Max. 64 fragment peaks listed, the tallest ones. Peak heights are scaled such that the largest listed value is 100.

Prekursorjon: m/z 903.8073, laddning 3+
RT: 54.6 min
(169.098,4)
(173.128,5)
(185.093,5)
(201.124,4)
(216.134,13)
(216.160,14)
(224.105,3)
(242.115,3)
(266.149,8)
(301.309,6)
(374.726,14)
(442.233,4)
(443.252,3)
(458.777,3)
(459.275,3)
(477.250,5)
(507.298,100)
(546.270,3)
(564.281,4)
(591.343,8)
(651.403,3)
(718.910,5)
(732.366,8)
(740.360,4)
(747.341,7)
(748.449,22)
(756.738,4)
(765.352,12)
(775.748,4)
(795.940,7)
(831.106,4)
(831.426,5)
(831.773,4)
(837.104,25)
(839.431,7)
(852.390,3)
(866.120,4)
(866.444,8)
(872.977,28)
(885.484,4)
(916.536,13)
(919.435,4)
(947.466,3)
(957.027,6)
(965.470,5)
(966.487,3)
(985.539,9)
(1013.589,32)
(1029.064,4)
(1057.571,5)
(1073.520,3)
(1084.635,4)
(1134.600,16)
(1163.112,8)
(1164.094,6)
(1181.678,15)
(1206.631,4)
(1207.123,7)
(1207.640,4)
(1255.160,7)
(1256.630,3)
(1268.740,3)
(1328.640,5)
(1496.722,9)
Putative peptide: ISPSGPGGSGPAPGPGPASPAPPAPPPRGPK
Est. probability: 99%
Modifications: none | Molecular formula: C121H189N35O36 | Monoisotopic mass: 2708.4034 Da | Cleavages seen: 18 of 30 | Protein: SH3 and multiple ankyrin repeat domains protein 3 (Shank3, Q4ACU6) | Position in protein: 433-463
What each peak is: int(PA) = 169.098, a2 = 173.128, int(SP) = 185.093, b2 = 201.124, int(PSG-H2O) = 224.105, int(PSG) = 242.115, int(PAP) = 266.149, y7++ = 374.726, b5 = 442.233, y9++ = 458.777, y9++ isotope = 459.275, int(PAPGPG) = 477.250, y10++ = 507.298, y12++ = 591.343, y6 = 651.403, y15++ = 718.910, b9 = 740.360, y7 = 748.449, y17++ = 795.940, y29+++ = 837.104, y30+++ = 866.120, y19++ = 872.977, y9 = 916.536, b12-H2O = 947.466, y21++ = 957.027, b12 = 965.470, y22++ = 985.539, y10 = 1013.589, y23++ = 1029.064, y24++ = 1057.571, y11 = 1084.635, y26++ = 1134.600, y27++ = 1163.112, y12 = 1181.678, y28++ = 1206.631, y28++ isotope = 1207.123, y29++ = 1255.160

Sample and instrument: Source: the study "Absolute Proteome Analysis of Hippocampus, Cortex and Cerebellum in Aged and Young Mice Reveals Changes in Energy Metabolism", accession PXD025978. The sample analysed here came from Mus musculus. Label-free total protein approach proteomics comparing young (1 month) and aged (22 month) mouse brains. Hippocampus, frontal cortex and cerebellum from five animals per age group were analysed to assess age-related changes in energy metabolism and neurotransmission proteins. The sample: strain: C57BL/10J; extract: SDS lysate, MED FASP LysC and trypsin digest. Digestion was done with trypsin. Mass spectrometer: Q Exactive HF. Fragmentation method: HCD.